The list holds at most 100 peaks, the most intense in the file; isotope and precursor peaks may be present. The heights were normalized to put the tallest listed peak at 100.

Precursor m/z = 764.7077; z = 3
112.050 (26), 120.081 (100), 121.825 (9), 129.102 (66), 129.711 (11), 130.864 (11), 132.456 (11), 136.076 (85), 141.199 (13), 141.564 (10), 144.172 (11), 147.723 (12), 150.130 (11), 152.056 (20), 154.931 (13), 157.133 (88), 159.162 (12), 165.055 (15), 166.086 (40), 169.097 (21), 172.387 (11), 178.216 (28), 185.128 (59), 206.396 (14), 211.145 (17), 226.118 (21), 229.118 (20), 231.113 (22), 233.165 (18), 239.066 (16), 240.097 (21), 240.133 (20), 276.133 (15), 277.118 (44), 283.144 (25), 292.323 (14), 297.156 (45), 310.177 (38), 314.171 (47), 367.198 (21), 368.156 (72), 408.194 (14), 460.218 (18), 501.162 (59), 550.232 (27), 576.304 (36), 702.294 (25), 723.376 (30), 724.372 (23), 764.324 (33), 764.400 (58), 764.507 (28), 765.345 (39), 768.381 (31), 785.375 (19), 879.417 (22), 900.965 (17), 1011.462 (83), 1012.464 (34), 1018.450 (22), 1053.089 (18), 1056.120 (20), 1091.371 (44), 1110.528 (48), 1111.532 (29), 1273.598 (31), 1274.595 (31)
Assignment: ALEVYFPAQYVDQTDLEKY
Probability correct: 0.99
Other possibilities: none
Mods: none | Molecular formula: C107H154N22O34 | Precursor mass error: +0.6 ppm | Matched intensity: 46% | Bonds covered: 9 of 18 | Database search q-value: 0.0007 | Protein match: Hydroxymethylglutaryl-CoA synthase, mitochondrial (HMGCS2, P54868) | Protein positions: 58-76 | Organism: Homo sapiens | Residues whose order the peaks leave open: A1-L2, V4-Y5, P7-Q9, D12-Q13, T14-E17, K18-Y19
Fragment ions:
m/z 120.081: immonium F
m/z 157.133: a2
m/z 136.076: immonium Y
m/z 1011.462: y8
m/z 185.128: b2
m/z 1110.528: y9
m/z 314.171: b3
m/z 297.156: int. PAQ
m/z 310.177: y2
m/z 576.304: b5
m/z 1012.464: y8 13C
m/z 1274.595: y10 13C
m/z 768.381: y6
m/z 1273.598: y10
m/z 723.376: b6
m/z 1111.532: y9 13C
m/z 879.417: y7-NH3
m/z 169.097: int. PA
m/z 229.118: int. EV
m/z 785.375: y13²⁺
m/z 460.218: int. PAQY
m/z 408.194: int. YFP

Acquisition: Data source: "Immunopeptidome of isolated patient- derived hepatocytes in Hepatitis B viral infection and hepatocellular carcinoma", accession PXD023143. Sample from Homo sapiens. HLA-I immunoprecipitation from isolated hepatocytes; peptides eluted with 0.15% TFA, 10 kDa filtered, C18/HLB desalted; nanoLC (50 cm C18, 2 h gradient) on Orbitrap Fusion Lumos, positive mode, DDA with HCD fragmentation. The sample: extract: HLA-I bound peptides (immunoprecipitation). Note that the peptides were measured with no protease digestion. Data were collected with HCD fragmentation on Orbitrap Fusion Lumos.